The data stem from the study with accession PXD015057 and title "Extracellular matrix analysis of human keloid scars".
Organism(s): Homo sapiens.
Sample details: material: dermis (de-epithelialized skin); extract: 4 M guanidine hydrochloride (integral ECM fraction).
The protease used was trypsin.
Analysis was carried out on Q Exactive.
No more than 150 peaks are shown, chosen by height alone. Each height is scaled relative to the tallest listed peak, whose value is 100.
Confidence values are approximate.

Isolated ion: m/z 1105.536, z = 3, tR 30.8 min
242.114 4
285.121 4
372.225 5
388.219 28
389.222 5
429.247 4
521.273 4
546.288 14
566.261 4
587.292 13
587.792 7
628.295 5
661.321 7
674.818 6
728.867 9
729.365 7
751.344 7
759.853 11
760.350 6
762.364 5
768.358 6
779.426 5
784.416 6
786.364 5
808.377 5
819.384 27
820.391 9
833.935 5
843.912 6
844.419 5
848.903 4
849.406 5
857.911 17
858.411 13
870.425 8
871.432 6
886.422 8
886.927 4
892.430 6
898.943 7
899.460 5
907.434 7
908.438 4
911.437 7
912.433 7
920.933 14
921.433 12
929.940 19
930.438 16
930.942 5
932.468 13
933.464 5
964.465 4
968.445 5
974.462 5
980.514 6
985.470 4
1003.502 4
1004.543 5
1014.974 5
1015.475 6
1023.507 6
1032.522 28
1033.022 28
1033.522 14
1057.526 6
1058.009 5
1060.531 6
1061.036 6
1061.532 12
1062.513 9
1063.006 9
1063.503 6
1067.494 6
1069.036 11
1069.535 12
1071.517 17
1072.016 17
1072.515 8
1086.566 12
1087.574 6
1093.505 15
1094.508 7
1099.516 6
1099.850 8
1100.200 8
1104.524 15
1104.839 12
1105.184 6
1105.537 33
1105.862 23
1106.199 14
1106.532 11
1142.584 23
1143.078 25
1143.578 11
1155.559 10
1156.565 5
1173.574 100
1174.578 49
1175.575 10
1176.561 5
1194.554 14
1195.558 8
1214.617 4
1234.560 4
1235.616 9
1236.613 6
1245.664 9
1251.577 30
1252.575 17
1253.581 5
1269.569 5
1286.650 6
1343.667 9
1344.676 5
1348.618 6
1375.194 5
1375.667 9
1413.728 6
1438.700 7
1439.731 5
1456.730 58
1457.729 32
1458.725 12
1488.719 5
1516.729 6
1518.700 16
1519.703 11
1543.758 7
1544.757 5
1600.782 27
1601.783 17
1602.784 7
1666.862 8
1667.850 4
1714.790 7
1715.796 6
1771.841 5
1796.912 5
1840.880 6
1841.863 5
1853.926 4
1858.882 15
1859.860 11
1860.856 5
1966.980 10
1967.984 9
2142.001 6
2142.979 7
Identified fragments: 388.219 y4, 546.288 y6 +GT, 661.321 y7 +D, 762.364 y8 +T, 819.384 y9 +G, 932.468 y10 +I, 1003.502 y11 +A, 1060.531 y12 +G, 1173.574 y13 +P(ox), 587.292 y13++, 1286.650 y14 +L, 1343.667 y15 +G, 1456.730 y16 +P(ox), 728.867 y16++, 1543.758 y17 +S, 1600.782 y18 +G, 1796.912 y20 +PV, 898.943 y20++, 1853.926 y21 +G, 1966.980 y22 +P(ox), 1032.522 y23++ +P, 566.261 b6, 751.344 b8 +GQ, 907.434 b9 +R, 964.465 b10 +G, 1093.505 b11 +E, 1194.554 b12 +T, 1251.577 b13 +G, 1348.618 b14 +P, 674.818 b14++, 1518.700 b16 +P(ox)G, 759.853 b16++, 808.377 b17++ +P, 857.911 b18++ +V, 1771.841 b19 +G, 886.422 b19++, 1858.882 b20 +S, 929.940 b20++, 1014.974 b22++ +P(ox)G, 2142.001 b23 +L, 1071.517 b23++, 1155.559 y13-H2O, 1438.700 y16-H2O, 1023.507 y23-H2O++, 1234.560 b13-NH3, 848.903 b18-H2O++, 1840.880 b20-H2O, 920.933 b20-H2O++, 1062.513 b23-H2O++, 1105.537 precursor+++, 242.114 int P(ox)GA, 521.273 int PP(ox)GPVG, 389.222 y4 M+1, 587.792 y13++ M+1, 729.365 y16++ M+1, 760.350 b16++ M+1, 820.391 y9 M+1, 849.406 b18-H2O++ M+1, 858.411 b18++ M+1, 886.927 b19++ M+1, 908.438 b9 M+1, 921.433 b20-H2O++ M+1, 930.438 b20++ M+1, 930.942 b20++ M+2, 933.464 y10 M+1, 1015.475 b22++ M+1, 1033.022 y23++ M+1, 1033.522 y23++ M+2, 1063.006 b23-H2O++ M+1, 1063.503 b23-H2O++ M+2, 1072.016 b23++ M+1, 1072.515 b23++ M+2, 1094.508 b11 M+1, 1156.565 y13-H2O M+1, 1174.578 y13 M+1, 1175.575 y13 M+2, 1195.558 b12 M+1, 1252.575 b13 M+1, 1253.581 b13 M+2, 1344.676 y15 M+1, 1457.729 y16 M+1, 1458.725 y16 M+2, 1519.703 b16 M+1, 1544.757 y17 M+1, 1601.783 y18 M+1, 1602.784 y18 M+2, 1967.984 y22 M+1
Candidates:
1) GPEGPQGQRGETGPP(ox)GPVGSP(ox)GLP(ox)GAIGTDGTP(ox)GAK | 0.75
Neutral mass: 3313.586 Da